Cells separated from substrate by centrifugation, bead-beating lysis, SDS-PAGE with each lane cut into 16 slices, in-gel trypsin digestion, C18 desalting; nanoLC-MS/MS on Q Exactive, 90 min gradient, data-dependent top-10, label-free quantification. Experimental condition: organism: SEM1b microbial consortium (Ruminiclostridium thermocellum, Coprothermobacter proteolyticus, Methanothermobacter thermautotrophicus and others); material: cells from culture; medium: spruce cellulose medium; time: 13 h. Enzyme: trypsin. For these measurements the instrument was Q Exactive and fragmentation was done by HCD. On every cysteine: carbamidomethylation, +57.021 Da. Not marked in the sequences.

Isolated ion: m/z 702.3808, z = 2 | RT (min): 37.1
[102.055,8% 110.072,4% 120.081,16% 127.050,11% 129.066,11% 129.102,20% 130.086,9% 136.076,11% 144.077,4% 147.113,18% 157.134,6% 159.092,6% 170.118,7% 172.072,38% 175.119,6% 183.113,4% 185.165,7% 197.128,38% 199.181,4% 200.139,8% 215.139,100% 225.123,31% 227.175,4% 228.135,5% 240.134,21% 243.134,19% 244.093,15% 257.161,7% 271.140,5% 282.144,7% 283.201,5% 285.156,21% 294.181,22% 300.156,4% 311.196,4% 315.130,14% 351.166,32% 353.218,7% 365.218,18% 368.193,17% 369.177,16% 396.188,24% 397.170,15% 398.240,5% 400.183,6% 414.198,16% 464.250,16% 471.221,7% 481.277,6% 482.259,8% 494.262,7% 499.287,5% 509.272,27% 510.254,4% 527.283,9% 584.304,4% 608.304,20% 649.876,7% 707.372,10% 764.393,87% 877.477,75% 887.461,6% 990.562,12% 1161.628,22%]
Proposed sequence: EIGNILGVNEAFK (confident)
Elemental formula: C63H102N16O20
Theoretical neutral mass: 1402.7456 Da
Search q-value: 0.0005
Source protein: Redox-sensing transcriptional repressor Rex (rex, A3DGE0)
Location: 74-86
Species: Acetivibrio thermocellus
Measured neutral mass: 1402.747 Da
Order not fixed by the main ion series: E1-I2
Explained peaks:
- y1, 147.113
- y2, 294.181
- y3, 365.218
- y4, 494.262
- y5, 608.304
- y6, 707.372
- y7, 764.393
- y8, 877.477
- y9, 990.562
- y11, 1161.628
- b2, 243.134
- b3, 300.156
- b4, 414.198
- b5, 527.283
- y1-H2O, 129.102
- y1-NH3, 130.086
- b2-H2O, 225.123
- b3-H2O, 282.144
- b4-H2O, 396.188
- b4-NH3, 397.170
- b5-H2O, 509.272
- b5-NH3, 510.254
- a1, 102.055
- a2, 215.139
- a5, 499.287
- int. GN-CO, 144.077
- int. GN, 172.072
- int. IL-CO, 199.181
- int. NI-CO, 200.139
- int. IL, 227.175
- int. NI, 228.135
- int. NE, 244.093
- int. GVN, 271.140
- int. IGN, 285.156
- int. NEA, 315.130
- int. IGNI, 398.240
- int. GVNE, 400.183
- immonium F, 120.081